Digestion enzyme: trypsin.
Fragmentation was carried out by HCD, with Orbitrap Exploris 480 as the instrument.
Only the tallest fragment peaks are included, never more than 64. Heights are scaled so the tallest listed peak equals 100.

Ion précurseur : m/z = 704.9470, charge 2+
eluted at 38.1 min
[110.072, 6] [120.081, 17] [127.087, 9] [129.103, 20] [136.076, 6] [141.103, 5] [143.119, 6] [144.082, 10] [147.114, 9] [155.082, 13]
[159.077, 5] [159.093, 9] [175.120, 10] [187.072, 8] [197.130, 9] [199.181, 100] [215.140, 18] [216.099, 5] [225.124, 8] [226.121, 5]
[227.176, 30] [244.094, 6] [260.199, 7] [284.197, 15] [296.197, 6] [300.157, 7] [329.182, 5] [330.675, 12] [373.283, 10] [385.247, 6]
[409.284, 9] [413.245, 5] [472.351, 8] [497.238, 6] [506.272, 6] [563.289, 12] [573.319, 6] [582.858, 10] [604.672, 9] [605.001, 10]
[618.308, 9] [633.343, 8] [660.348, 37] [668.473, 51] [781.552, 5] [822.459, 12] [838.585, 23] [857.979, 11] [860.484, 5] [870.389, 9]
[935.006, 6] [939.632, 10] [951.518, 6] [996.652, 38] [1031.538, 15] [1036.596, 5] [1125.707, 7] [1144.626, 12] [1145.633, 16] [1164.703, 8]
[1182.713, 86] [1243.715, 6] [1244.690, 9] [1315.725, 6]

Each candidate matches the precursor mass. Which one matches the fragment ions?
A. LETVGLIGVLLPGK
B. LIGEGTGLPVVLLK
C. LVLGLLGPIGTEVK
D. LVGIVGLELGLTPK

LIGEGTGLPVVLLK, listed as B. Counting the matched b and y ions gives 1 for A, 15 for B, 1 for C and 1 for D.

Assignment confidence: 99%
Labelled peaks: 147.11 y1, 260.20 y2, 373.28 y3, 472.35 y4, 668.47 y6, 781.55 y7, 838.59 y8, 939.63 y9, 996.65 y10, 1125.71 y11, 1182.71 y12, 227.18 b2, 284.20 b3, 413.25 b4, 1036.60 b11, 129.10 y1-H2O, 1164.70 y12-H2O, 582.86 y12-H2O²⁺, 199.18 a2, 385.25 a4, 159.08 int. GT, 187.07 int. GE, 197.13 int. PV, 216.10 int. GTG, 244.09 int. GEG, 296.20 int. PVV, 300.16 int. IGE, 329.18 int. GTGL, 409.28 int. LPVV